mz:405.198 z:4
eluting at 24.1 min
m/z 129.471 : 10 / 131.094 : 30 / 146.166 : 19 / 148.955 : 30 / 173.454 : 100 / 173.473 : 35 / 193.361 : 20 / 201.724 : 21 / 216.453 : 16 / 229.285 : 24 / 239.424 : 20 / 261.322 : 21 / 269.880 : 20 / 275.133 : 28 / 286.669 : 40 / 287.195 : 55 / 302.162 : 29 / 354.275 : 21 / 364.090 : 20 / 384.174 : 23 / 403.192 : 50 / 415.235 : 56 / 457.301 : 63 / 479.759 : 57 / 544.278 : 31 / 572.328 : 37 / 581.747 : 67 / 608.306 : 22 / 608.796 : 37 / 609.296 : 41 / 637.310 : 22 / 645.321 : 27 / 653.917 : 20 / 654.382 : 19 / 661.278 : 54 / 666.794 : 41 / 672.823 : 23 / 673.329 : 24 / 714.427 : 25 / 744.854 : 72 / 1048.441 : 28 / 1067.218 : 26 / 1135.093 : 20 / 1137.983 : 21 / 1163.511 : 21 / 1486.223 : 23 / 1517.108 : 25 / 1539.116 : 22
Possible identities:
* EQAGEEEKEDAVRK (confidence 99%)
Elemental formula: C65H108N20O28; Monoisotopic mass: 1616.7642 Da; Explained intensity: 53%; Cleavages seen: 10 of 13; Species: Mus musculus; Neutral mass: 1616.763 Da
Peaks accounted for: 744.85 = c13++; 581.75 = c10++; 457.30 = z4; 479.76 = z8++; 415.24 = z7++; 287.20 = z2; 661.28 = c6; 403.19 = c4; 609.30 = z10++ 13C; 666.79 = c12++; 286.67 = z5++; 608.80 = z10++; 572.33 = z5; 544.28 = z9++; 131.09 = z1; 275.13 = c2; 673.33 = z12++ 13C; 672.82 = z12++; 637.31 = z11++

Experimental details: The sample was obtained from Mus musculus. Conditions of this sample: run type: fraction series; strain: C57BL/6; material: hippocampus; extract: synaptosome fraction; treatment: DSSO cross-linking; fraction: SCX fraction 17. Peptides were produced with trypsin as the protease. The spectra come from LTQ Orbitrap Elite, and fragmentation was by ETD.